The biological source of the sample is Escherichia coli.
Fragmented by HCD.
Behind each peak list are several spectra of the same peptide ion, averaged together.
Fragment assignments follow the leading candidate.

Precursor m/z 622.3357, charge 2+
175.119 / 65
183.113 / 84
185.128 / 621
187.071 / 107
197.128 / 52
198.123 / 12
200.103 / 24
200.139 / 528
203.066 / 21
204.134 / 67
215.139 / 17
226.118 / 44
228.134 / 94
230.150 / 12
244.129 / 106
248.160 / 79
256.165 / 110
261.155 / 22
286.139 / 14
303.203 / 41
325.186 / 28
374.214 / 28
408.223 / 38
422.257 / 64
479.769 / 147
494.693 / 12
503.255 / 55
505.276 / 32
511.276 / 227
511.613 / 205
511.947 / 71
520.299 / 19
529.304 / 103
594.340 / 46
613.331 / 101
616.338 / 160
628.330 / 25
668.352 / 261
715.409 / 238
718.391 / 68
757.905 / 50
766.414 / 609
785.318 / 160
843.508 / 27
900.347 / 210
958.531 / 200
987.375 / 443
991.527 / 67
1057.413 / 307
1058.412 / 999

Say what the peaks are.
175.119  y1 +R
374.214  y3 +QA
503.255  y4 +E
616.338  y5 +I
715.409  y6 +V
843.508  y7 +K
422.257  y7++
958.531  y8 +N(deam)
479.769  y8++
529.304  y9++ +V
187.071  b2 +GE
286.139  b3 +V
628.330  b6 +N(deam)KV
520.299  y9-H2O++
613.331  prec-H2O++

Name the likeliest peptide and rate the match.
GEVN(deam)KVIEQAR (prob. 99%)

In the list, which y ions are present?
y1, y3, y4, y5, y6, y7, y8 and y9.

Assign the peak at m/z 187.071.
m/z 187.071 is identified as b2, representing the first 2 residues (GE), charge 1+.

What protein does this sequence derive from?
Isoleucine--tRNA ligase (ileS, P00956), residues 817 to 827.

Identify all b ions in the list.
b2, b3 and b6.